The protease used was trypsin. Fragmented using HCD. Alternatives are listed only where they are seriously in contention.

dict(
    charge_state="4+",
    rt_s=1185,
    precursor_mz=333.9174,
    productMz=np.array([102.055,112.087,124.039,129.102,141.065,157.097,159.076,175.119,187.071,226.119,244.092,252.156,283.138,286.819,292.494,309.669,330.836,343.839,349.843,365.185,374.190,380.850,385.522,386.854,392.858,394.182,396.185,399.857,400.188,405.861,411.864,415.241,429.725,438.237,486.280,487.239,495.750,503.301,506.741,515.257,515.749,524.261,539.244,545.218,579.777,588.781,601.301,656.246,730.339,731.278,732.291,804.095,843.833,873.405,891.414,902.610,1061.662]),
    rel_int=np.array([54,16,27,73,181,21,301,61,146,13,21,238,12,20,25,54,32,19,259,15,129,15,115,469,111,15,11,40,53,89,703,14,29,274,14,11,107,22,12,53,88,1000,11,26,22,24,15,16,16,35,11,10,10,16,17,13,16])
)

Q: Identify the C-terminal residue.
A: Arginine (R)

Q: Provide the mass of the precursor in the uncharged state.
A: First m/z − 1.00728, then × 4: 1331.640 Da.

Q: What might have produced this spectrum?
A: VGEGDKEDATRR
Probability: 99%

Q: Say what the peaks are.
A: y1 = 175.119, y4 = 503.301, y4++ = 252.156, y5++ = 309.669, y6++ = 374.190, y7++ = 438.237, y7+++ = 292.494, y8++ = 495.750, y8+++ = 330.836, y9++ = 524.261, y9+++ = 349.843, y10++ = 588.781, y10+++ = 392.858, y11+++ = 411.864, b2 = 157.097, b11++ = 579.777, b11+++ = 386.854, y3-NH3 = 415.241, y4-NH3 = 486.280, y5-NH3 = 601.301, y6-H2O++ = 365.185, y7-NH3++ = 429.725, y8-NH3++ = 487.239, y9-H2O++ = 515.257, y9-NH3++ = 515.749, a2 = 129.102, internal GE-CO = 159.076, internal GE = 187.071, internal GEG = 244.092, immonium E = 102.055, immonium R-NH3 = 112.087